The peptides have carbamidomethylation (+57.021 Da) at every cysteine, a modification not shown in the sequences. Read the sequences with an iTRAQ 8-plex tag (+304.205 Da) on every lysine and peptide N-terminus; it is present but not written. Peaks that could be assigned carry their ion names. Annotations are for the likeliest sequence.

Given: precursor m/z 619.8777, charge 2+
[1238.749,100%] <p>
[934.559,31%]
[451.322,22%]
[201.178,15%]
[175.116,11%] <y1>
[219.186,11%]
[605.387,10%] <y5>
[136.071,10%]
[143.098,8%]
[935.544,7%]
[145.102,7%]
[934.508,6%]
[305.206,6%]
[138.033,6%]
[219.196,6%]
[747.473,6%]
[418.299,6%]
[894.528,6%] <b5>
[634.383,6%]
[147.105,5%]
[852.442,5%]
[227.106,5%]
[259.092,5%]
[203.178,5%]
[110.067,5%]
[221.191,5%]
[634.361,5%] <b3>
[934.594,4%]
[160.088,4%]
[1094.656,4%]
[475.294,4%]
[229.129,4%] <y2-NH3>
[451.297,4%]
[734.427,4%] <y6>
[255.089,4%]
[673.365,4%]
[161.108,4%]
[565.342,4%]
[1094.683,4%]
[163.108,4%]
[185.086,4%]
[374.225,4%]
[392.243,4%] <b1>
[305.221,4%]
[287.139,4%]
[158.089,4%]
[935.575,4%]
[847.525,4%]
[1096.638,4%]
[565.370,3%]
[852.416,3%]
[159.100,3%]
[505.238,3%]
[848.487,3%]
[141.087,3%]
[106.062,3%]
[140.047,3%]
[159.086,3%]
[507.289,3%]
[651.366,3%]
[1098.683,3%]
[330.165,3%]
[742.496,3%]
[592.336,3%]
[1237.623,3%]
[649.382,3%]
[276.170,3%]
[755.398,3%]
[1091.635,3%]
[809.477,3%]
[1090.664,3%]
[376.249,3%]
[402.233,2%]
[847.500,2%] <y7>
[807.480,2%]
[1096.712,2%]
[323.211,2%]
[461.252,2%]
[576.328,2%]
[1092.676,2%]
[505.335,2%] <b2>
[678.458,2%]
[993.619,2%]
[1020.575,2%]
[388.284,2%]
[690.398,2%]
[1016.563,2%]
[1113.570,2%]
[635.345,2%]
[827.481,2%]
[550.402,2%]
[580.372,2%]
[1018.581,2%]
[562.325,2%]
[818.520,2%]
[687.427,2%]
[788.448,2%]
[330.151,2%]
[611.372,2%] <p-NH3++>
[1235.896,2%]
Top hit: SLELFVAR (90%)
Modifications: only the fixed ones
Calculated monoisotopic mass: 1237.7337 Da
Error: +5.7 ppm
Bond coverage: 5 of 7
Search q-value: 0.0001
Neutral mass: 1237.741 Da

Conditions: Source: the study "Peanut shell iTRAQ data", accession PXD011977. The biological material was derived from Arachis hypogaea. The sample: run type: fraction series; material: shell; extract: high-pH reversed-phase peptide fraction; itraq channels: mixed treatment conditions. Digestion protease: trypsin. Measurements were performed with TripleTOF 5600 as the instrument.